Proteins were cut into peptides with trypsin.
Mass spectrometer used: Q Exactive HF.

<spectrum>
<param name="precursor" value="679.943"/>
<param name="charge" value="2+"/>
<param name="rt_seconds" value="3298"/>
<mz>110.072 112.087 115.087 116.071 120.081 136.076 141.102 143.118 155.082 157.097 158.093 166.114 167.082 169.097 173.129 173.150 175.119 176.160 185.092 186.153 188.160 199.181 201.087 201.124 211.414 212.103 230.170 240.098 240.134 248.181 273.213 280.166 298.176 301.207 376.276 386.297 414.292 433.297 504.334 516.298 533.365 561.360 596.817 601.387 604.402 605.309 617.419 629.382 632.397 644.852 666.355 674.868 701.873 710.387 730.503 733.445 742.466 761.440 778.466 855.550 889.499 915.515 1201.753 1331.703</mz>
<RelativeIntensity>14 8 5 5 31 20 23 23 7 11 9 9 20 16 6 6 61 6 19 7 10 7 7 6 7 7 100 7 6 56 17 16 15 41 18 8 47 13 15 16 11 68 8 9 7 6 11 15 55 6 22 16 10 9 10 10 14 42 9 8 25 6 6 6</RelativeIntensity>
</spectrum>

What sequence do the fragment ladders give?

The precursor sits at m/z 679.943 with charge 2+, so the neutral mass is 1357.871 Da.

y ions, from the C-terminus, starting at water plus a proton (19.018):
y1 376.276: +357.258 = K(+229.16)
y2 433.297: +57.021 = G
y3 504.334: +71.037 = A
y4 617.419: +113.085 = L/I
y5 730.503: +113.084 = L/I
From the last y ion to the intact peptide (MH+): 628.38 = unidentified residues

b series, N-terminal end first, starting from the mass of a proton (1.007):
b1 301.207: +300.200 = A with the terminal +229.16
b3 516.298: +215.091 = a gap consistent with N + T, or Q + S
b4 629.382: +113.084 = L/I
b5 742.466: +113.084 = L/I
b6 855.550: +113.084 = L/I
The last b ion falls 485.32 short of MH+ minus water, which corresponds to a gap consistent with K(+229.16) + Q

The steps fix [+229.1629]-A<gap 215.091>LLLAGK[+229.1629], where a mass stands for residues that they leave open. L = Leu or Ile.

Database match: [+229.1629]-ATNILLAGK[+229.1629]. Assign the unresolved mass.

TN accounts for the 215.091 gap (calc. 215.091).
Whole peptide: calculated 1357.870 Da, measured 1357.871.

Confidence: 0.99
Peak identities: y1 at 376.276, y2 at 433.297, y3 at 504.334, y4 at 617.419, y5 at 730.503, b1 at 301.207, b3 at 516.298, b4 at 629.382, b5 at 742.466, b6 at 855.550, a1 at 273.213, a4 at 601.387, cleaved tag at 230.170